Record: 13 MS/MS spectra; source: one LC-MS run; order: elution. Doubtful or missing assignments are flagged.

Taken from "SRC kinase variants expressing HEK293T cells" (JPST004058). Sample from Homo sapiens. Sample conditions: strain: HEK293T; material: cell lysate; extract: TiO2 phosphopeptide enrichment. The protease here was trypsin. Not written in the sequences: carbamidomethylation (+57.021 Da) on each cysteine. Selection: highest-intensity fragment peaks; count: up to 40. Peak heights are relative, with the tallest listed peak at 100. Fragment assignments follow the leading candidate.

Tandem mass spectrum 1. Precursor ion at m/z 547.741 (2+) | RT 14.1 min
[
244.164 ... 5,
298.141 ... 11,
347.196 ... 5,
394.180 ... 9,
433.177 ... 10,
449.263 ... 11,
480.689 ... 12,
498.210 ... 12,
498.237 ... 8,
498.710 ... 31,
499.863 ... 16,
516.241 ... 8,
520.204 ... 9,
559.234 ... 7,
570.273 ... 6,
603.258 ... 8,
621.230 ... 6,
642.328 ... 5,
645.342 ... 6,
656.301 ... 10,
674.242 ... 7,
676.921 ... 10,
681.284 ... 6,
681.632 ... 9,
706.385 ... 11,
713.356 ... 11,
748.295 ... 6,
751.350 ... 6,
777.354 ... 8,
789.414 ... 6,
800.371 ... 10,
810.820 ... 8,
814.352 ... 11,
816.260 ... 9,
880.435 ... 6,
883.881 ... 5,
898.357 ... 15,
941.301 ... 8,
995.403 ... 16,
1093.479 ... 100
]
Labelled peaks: y3 at 347.196, y8 at 898.357, y9 at 995.403, y9^2 at 498.210, b7 at 748.295, y7-98 at 713.356, y8-98 at 800.371
First choice: VPSS[Phospho]PAEAEK
Match confidence: 0.85
Alternatives: another sequence or form, probability 0.15
Elemental formula: C43H72N11O20P
Neutral mass: 1093.467 Da

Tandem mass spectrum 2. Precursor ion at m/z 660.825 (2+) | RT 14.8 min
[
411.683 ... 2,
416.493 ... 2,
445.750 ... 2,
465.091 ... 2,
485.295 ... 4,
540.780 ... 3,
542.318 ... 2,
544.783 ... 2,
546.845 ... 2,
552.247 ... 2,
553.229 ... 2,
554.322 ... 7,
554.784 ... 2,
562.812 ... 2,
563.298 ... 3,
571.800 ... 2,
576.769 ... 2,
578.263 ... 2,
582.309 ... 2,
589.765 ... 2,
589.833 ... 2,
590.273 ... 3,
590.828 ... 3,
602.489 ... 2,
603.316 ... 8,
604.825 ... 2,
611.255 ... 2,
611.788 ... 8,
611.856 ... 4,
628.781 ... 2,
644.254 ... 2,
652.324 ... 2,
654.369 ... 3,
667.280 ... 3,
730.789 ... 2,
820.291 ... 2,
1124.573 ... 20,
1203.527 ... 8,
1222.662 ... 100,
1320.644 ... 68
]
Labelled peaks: y5 at 654.369, y9^2 at 603.316, b5 at 667.280, y9-98^2 at 554.322, precursor-17^2 at 652.324, precursor at 1320.644
First choice: DTLRT[Phospho]PPRER
Match confidence: 0.55
Alternatives: DT[Phospho]LRTPPRER, probability 0.05; another sequence or form, probability 0.40
The site of the modification is ambiguous.
Neutral mass: 1319.635 Da

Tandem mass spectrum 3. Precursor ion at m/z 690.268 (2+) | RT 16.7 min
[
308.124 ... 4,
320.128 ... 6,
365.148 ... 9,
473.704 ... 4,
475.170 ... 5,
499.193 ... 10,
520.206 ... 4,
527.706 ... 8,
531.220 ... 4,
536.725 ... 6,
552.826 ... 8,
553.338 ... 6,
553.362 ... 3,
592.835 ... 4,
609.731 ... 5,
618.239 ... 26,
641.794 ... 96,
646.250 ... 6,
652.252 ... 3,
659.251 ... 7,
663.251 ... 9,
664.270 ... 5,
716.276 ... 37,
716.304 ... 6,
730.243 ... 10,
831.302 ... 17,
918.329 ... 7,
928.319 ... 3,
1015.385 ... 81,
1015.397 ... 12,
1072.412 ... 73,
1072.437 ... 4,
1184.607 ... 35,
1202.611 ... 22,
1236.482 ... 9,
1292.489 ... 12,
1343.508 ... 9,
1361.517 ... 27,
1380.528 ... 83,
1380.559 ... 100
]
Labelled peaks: y3 at 475.170, y5 at 659.251, y6 at 716.276, y7 at 831.302, y8 at 918.329, y9 at 1015.385, y10 at 1072.412, y11^2 at 618.239, y12 at 1292.489, b3 at 308.124, b4 at 365.148, y9-18^2 at 499.193, y10-18^2 at 527.706, y11-17^2 at 609.731, b6-18 at 531.220, b7-18 at 646.250
First choice: SGYGPSDGPSY[Phospho]GR
Match confidence: 0.99
Elemental formula: C55H79N16O24P
Neutral mass: 1378.521 Da

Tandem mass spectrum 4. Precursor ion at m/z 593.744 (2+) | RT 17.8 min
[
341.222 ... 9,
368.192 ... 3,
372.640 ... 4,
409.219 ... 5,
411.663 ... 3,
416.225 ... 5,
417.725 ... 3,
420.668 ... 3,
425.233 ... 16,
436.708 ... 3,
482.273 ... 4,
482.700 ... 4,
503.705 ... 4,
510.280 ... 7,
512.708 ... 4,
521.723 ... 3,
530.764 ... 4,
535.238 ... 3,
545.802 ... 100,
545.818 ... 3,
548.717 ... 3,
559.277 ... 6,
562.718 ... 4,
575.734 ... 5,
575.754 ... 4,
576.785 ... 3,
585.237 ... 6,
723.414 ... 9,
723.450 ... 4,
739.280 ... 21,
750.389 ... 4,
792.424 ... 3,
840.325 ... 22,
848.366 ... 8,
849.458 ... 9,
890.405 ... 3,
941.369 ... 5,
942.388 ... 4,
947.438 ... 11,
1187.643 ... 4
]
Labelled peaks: y3 at 409.219, y5 at 739.280, y6 at 840.325, y6^2 at 420.668, y7 at 941.369, y8^2 at 521.723, y6-18^2 at 411.663, y8-18^2 at 512.708, precursor-17^2 at 585.237
First choice: GSTTTY[Phospho]SSFR
Match confidence: 0.95
Elemental formula: C47H72N13O21P
Neutral mass: 1185.473 Da

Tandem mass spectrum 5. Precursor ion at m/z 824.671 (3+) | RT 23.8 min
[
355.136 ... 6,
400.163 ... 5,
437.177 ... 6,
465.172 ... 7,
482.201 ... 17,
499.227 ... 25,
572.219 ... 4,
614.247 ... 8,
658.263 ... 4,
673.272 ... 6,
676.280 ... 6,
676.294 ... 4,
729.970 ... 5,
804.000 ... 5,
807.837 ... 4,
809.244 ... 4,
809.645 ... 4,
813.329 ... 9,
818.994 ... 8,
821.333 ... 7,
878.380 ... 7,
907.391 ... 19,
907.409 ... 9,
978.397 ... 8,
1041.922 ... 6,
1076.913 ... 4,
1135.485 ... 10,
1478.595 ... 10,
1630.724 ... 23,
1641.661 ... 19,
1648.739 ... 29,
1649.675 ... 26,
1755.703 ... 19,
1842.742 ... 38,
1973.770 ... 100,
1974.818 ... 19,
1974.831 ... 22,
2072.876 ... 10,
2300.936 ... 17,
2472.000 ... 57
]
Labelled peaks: y9 at 907.391, y13 at 1478.595, y14 at 1641.661, y14^2 at 821.333, y15 at 1755.703, y16 at 1842.742, y17 at 1973.770, y20 at 2300.936, b4 at 400.163, b5 at 499.227, y17-18^2 at 978.397, b5-17 at 482.201, b8-18 at 813.329, precursor-17^3 at 818.994, precursor at 2472.000
First choice: GNNNVMSNYEAY[Phospho]KPSTGAM[Oxidation]GDR
Match confidence: 0.85
Alternatives: another sequence or form, probability 0.15
Elemental formula: C97H151N30O40PS2
Neutral mass: 2470.991 Da

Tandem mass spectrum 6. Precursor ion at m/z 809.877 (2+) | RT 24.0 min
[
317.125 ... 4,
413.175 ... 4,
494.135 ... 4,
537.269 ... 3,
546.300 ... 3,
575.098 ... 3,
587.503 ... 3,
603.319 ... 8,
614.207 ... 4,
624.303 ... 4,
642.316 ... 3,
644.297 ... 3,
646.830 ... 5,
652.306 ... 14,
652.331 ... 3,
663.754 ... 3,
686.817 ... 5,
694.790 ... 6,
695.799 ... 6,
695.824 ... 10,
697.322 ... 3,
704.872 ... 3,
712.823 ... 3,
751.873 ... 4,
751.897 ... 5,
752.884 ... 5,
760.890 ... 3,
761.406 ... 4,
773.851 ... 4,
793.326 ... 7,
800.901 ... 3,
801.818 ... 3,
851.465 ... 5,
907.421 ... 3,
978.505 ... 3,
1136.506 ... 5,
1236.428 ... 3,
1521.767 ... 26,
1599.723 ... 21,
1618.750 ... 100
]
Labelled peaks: y7 at 793.326, y13^2 at 652.306, y14^2 at 695.824, b7 at 642.316, y13-98^2 at 603.319, y14-98^2 at 646.830, y14-18^2 at 686.817, b7-18 at 624.303, precursor-98^2 at 760.890, precursor at 1618.750
First choice: LDSPAGTALS[Phospho]PSGHTK
Match confidence: 0.45
Alternatives: LDSPAGTALSPS[Phospho]GHTK, probability 0.25; LDSPAGTALSPSGHT[Phospho]K, probability 0.15
The site of the modification is ambiguous.
Neutral mass: 1617.739 Da

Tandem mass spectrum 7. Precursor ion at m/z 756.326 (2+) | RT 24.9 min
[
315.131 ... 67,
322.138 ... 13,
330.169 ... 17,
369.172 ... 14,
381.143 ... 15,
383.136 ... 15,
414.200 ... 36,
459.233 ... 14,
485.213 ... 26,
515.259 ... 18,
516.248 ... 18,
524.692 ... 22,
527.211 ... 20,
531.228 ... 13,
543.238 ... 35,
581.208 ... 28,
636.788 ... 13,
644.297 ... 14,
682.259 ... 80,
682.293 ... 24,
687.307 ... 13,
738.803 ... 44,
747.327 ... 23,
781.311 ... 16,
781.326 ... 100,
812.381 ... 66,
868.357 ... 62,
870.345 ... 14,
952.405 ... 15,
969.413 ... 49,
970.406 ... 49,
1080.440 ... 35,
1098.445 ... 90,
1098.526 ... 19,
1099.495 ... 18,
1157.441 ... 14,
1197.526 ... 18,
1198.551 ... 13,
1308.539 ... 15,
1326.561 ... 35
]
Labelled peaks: y3 at 581.208, y4 at 682.259, y5 at 781.326, y6 at 868.357, y7 at 969.413, y7^2 at 485.213, y8 at 1098.445, y9 at 1197.526, y10 at 1326.561, b3 at 315.131, b4 at 414.200, b5 at 543.238, b6 at 644.297, y8-18 at 1080.440, y10-18 at 1308.539, b8-18 at 812.381, b10-17 at 1157.441, precursor-18^2 at 747.327
First choice: GQEVETSVTY[Phospho]YR
Match confidence: 0.75
Alternatives: GQEVETSVTYY[Phospho]R, probability 0.25
The site of the modification is ambiguous.
Neutral mass: 1510.637 Da

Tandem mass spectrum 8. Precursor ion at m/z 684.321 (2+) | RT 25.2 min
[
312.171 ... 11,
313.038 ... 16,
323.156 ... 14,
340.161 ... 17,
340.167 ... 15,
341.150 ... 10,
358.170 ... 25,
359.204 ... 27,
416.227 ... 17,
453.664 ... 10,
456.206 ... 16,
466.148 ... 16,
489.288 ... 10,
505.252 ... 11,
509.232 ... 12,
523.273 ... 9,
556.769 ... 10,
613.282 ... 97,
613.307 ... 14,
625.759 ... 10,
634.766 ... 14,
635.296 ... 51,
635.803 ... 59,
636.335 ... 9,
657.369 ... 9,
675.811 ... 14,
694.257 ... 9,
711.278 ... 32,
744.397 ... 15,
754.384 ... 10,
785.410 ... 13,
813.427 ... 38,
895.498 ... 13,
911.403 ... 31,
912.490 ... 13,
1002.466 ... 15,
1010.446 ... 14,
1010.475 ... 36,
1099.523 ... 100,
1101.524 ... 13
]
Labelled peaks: y4 at 416.227, y6 at 711.278, y8 at 911.403, y8^2 at 456.206, y9 at 1010.475, b4 at 358.170, b7 at 657.369, b8 at 785.410, y6-98 at 613.307, y6-17 at 694.257, y8-98 at 813.427, y9-98 at 912.490, b4-18 at 340.161, b4-17 at 341.150, precursor-17^2 at 675.811
First choice: NGSVVSLQS[Phospho]PGSR
Match confidence: 0.90
Elemental formula: C52H91N18O23P
Neutral mass: 1366.627 Da

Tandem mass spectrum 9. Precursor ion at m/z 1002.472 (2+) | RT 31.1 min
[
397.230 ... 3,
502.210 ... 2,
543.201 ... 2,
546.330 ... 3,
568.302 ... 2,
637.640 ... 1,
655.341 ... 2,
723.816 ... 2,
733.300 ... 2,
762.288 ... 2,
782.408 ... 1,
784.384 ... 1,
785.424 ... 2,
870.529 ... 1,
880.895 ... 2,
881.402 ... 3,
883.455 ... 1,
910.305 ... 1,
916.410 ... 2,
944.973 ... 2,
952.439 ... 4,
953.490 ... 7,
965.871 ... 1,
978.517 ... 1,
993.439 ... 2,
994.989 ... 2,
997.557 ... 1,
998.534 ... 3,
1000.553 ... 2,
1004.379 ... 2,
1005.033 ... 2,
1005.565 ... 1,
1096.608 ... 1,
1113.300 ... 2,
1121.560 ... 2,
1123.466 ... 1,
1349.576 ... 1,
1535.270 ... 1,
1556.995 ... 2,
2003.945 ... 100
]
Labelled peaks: y5 at 762.288, y10 at 1349.576, y14^2 at 880.895, y15^2 at 916.410, b6 at 568.302, b7 at 655.341, b8 at 784.384, b9 at 883.455, b10-18 at 978.517, precursor-98^2 at 953.490, precursor-18^2 at 993.439, y14^2 M+1 at 881.402
First choice: ATAPVQSEVLVM[Oxidation]QS[Phospho]EYR
Match confidence: 0.50
Alternatives: ATAPVQSEVLVM[Oxidation]QSEY[Phospho]R, probability 0.40
The site of the modification is ambiguous.
Neutral mass: 2002.929 Da

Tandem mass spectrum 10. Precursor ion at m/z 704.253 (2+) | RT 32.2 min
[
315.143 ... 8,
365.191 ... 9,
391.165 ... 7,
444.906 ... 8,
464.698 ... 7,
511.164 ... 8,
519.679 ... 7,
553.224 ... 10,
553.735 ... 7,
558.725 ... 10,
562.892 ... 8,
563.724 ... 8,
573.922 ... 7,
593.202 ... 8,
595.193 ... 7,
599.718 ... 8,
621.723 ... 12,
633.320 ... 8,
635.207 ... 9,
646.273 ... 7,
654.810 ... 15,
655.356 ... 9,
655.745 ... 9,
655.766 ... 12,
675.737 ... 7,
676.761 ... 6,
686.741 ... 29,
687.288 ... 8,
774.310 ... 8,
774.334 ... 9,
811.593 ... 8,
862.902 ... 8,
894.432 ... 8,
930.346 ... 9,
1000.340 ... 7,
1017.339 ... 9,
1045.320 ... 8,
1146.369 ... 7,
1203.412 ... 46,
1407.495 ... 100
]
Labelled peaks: y5 at 687.288, y6 at 774.310, y7 at 1017.339, y8 at 1146.369, y9 at 1203.412, y10^2 at 675.737, b4 at 391.165, b10^2 at 621.723, y7-17 at 1000.340, y9-98^2 at 553.224, y9-18^2 at 593.202, precursor at 1407.495
First choice: GFGEY[Phospho]SRS[Phospho]PTF
Match confidence: 0.80
Alternatives: GFGEY[Phospho]SRSPT[Phospho]F, probability 0.05; GFGEYS[Phospho]RS[Phospho]PTF, probability 0.05
The site of the modification is ambiguous.
Neutral mass: 1406.491 Da

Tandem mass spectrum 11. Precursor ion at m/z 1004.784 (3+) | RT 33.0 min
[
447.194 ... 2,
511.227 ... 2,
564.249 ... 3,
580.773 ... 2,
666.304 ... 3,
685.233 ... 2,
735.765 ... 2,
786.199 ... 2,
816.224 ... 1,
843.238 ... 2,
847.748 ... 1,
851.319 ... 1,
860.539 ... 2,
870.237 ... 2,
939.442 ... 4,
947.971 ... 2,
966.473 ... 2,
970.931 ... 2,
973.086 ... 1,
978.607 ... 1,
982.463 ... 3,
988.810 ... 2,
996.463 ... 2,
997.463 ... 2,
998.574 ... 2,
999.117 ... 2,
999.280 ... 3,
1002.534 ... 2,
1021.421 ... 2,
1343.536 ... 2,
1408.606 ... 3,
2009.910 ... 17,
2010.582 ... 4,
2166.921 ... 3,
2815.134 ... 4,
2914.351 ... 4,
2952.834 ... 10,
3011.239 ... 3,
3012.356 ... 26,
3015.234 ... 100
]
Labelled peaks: y9 at 1021.421, y9^2 at 511.227, y12^2 at 666.304, b6 at 564.249, b18^2 at 939.442, b19^2 at 996.463, precursor-17^3 at 999.117, precursor at 3012.356
First choice: HGGSPQPLATT[Phospho]PLSQEPVNPPSEAS[Phospho]PTR
Match confidence: 0.20
Alternatives: HGGS[Phospho]PQPLATTPLSQEPVNPPSEAS[Phospho]PTR, probability 0.15; HGGSPQPLAT[Phospho]TPLSQEPVNPPSEAS[Phospho]PTR, probability 0.05; HGGSPQPLATTPLS[Phospho]QEPVNPPSEAS[Phospho]PTR, probability 0.05; another sequence or form, probability 0.55
The site of the modification is ambiguous.
Neutral mass: 3011.330 Da

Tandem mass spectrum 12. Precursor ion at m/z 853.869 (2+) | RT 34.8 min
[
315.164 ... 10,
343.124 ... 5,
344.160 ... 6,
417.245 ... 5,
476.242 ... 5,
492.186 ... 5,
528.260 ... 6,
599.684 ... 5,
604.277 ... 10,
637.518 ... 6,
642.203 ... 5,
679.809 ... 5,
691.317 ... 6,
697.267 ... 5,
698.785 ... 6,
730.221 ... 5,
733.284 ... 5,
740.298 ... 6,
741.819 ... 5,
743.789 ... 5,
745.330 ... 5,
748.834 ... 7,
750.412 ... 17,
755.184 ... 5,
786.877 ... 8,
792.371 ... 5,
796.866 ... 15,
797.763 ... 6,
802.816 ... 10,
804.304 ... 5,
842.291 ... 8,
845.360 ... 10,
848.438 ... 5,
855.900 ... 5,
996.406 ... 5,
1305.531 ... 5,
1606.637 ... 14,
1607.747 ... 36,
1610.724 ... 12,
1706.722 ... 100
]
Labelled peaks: y3 at 417.245, y6 at 750.412, y11 at 1305.531, y13^2 at 740.298, b3 at 315.164, b8 at 842.291, y11-98^2 at 604.277, y13-98^2 at 691.317, precursor-17^2 at 845.360, precursor at 1706.722
First choice: LNSSGS[Phospho]SEDSFVEIR
Match confidence: 0.45
Alternatives: LNSSGSS[Phospho]EDSFVEIR, probability 0.40
The site of the modification is ambiguous.
Neutral mass: 1705.723 Da

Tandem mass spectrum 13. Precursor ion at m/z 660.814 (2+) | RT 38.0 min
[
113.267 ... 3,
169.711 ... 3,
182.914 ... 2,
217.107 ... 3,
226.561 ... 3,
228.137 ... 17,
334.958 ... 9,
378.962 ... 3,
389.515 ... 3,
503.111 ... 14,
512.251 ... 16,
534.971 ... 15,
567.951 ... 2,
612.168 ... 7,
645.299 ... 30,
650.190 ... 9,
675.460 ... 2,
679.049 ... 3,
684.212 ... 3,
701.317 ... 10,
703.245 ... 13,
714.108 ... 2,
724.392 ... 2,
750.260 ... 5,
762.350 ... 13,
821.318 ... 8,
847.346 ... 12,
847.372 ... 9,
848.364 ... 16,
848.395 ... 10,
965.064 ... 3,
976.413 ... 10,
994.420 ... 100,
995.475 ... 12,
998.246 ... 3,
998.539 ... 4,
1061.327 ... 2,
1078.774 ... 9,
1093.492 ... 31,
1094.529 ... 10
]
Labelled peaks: y5 at 645.299, y7 at 847.372, y8 at 994.420, y9 at 1093.492, b2 at 228.137, y8-18 at 976.413
First choice: NLVFSDGY[Phospho]VVK
Match confidence: 0.90
Elemental formula: C58H90N13O20P
Neutral mass: 1319.613 Da